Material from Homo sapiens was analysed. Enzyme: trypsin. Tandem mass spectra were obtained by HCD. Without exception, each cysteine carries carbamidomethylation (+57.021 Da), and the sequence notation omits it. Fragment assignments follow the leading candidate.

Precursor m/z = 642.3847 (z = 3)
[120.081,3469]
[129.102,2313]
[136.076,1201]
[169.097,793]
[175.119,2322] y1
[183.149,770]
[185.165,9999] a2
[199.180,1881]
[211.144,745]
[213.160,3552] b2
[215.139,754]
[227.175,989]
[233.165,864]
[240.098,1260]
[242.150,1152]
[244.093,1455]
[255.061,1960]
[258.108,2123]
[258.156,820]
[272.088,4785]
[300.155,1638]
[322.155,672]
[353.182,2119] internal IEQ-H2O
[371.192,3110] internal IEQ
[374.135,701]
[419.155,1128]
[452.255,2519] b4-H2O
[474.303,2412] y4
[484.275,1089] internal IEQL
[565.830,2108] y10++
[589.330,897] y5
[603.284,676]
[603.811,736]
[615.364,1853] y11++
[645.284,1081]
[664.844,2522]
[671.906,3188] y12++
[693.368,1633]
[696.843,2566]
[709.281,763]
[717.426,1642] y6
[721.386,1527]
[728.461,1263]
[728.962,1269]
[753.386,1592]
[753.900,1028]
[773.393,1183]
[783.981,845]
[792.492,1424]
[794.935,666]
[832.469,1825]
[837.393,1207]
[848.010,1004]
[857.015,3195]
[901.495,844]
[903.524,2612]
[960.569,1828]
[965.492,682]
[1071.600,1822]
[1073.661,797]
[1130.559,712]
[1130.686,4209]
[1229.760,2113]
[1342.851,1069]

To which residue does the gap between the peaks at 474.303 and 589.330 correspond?
A residue mass of 115.027, that of aspartate (D), matches the observed gap of 115.027.

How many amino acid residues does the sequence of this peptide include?
It has 17 residues.

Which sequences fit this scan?
#1 VIEQLLVGLKDKDTVVR (secure)

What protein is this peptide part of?
Tubulin-specific chaperone D (TBCD, Q9BTW9), residues 361 to 377.

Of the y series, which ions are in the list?
y1, y4, y5, y6, y10, y11 and y12.

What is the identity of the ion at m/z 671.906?
The ion at m/z 671.906 is y12++, corresponding to the last 12 residues (LVGLKDKDTVVR), charge 2+.

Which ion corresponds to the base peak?
Peak m/z 185.165 -> a2: the first 2 residues (VI), charge 1+, minus CO.